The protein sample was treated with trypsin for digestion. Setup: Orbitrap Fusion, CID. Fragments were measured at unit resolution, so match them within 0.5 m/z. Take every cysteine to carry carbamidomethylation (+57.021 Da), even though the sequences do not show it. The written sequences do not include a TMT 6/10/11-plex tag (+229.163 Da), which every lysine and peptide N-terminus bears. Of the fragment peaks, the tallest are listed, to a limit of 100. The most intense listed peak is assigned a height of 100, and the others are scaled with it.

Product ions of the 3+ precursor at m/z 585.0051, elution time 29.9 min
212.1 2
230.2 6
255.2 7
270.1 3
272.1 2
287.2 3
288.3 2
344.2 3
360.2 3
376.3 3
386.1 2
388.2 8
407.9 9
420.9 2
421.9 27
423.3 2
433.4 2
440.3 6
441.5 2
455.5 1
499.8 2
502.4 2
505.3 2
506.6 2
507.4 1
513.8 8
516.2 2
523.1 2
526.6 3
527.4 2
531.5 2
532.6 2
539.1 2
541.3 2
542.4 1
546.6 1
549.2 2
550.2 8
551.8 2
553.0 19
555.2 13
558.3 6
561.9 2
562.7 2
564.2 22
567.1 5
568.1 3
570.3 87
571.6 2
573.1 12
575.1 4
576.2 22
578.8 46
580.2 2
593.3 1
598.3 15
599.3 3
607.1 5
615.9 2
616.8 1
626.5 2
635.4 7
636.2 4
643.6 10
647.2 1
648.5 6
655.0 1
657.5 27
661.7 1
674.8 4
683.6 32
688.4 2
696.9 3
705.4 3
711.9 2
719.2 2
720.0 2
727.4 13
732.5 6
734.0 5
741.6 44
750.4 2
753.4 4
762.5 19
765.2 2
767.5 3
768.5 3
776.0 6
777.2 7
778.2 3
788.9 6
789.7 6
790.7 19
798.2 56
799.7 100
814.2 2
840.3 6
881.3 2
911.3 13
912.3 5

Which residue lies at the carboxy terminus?
Arginine, written R.

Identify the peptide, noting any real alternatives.
* GTPKPSEGTPAPR, 99%

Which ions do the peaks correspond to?
578.8 -> b7^2, 741.6 -> b11^2, 683.6 -> y11^2, 421.9 -> b4^2, 657.5 -> b9^2, 598.3 -> y6, 911.3 -> y9, 727.4 -> y7, 407.9 -> y8^2, 388.2 -> b2, 513.8 -> b6^2, 440.3 -> y4, 734.0 -> y12^2, 912.3 -> y9 isotope, 360.2 -> a2, 599.3 -> y6 isotope, 287.2 -> b1

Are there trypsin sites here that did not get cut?
No missed sites.